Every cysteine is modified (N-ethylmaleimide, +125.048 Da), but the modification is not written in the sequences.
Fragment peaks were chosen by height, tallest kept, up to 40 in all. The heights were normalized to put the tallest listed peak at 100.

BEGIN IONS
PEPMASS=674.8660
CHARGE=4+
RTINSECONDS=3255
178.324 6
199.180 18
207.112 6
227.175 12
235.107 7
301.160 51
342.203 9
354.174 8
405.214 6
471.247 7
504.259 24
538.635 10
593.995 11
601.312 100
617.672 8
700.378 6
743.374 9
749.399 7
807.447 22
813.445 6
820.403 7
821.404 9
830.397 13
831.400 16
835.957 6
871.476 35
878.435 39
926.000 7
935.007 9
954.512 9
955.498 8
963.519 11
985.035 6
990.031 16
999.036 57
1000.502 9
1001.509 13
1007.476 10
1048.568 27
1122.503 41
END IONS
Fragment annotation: 504.259 y_4 | 601.312 y_5 +P | 301.160 y_5++ | 700.378 y_6 +V | 955.498 y_9 +PSA | 354.174 b_5 | 835.957 b_17++ | 871.476 b_18++ +A | 963.519 b_20++ +PS | 999.036 b_21++ +A | 1048.568 b_22++ +V | 954.512 b_20-H2O++ | 990.031 b_21-H2O++
Putative peptide: GAPAGPPPPPQRHPLSLAPSAVPPMTR
Certainty: 90%
Modified residues: none
Theoretical neutral mass: 2695.4381 Da
Intensity explained: 53%
Neutral mass: 2695.435 Da

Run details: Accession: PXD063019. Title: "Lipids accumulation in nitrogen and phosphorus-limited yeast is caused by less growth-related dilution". Species listed for the study: Yarrowia lipolytica and Rhodotorula toruloides. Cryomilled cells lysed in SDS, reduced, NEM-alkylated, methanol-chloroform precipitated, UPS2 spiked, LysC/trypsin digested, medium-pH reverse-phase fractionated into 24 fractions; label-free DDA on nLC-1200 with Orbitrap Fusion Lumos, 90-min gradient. Sample conditions: strain: IFO0880; material: cells; method: label-free data-dependent acquisition, Orbitrap Fusion Lumos. The proteins had been digested by trypsin. Fragmentation by HCD.